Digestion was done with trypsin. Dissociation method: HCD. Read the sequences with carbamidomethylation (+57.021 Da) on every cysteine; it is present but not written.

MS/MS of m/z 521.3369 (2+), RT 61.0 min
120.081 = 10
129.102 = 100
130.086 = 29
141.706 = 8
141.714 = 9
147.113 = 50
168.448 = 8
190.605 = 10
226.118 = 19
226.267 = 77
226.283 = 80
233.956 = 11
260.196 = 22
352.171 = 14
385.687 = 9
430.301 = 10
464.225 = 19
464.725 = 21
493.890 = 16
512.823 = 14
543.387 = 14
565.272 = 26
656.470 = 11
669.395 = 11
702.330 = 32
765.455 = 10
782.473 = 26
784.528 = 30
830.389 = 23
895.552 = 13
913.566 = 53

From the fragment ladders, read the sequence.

The precursor m/z of 521.3369 at charge 2+ translates to a neutral mass of 1040.659 Da.

y series, C-terminal residue first, counted from water plus a proton (19.018):
y1 147.113: +128.095 = K
y2 260.196: +113.083 = L/I
y4 430.301: +170.105 = a gap that may be A + V, or G + L/I (this step gives no order)
y5 543.387: +113.086 = L/I
y6 656.470: +113.083 = L/I
y7 784.528: +128.058 = Q
y8 913.566: +129.038 = E
Last y -> MH+ (whole peptide): 128.10 = K

b ladder (N-terminus first), start = proton (1.007):
b? 669.395: +668.388 = an unresolved gap
b? 782.473: +113.078 = L/I
b? 895.552: +113.079 = L/I
(MH+ - H2O) less the final b ion: 128.10 = K

Joining the ladders at b 669.395 and y 430.301: 57.02 = G

Matched peptide: KEQLLGLLK. Calculated mass: 1040.659 Da. Note that the steps do not separate L from I.

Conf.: 99%
Annotated peaks:
- 147.113: y1
- 260.196: y2
- 430.301: y4
- 543.387: y5
- 656.470: y6
- 784.528: y7
- 913.566: y8
- 669.395: b6
- 782.473: b7
- 895.552: b8
- 129.102: y1-H2O
- 130.086: y1-NH3
- 765.455: b7-NH3
- 512.823: prec-NH3++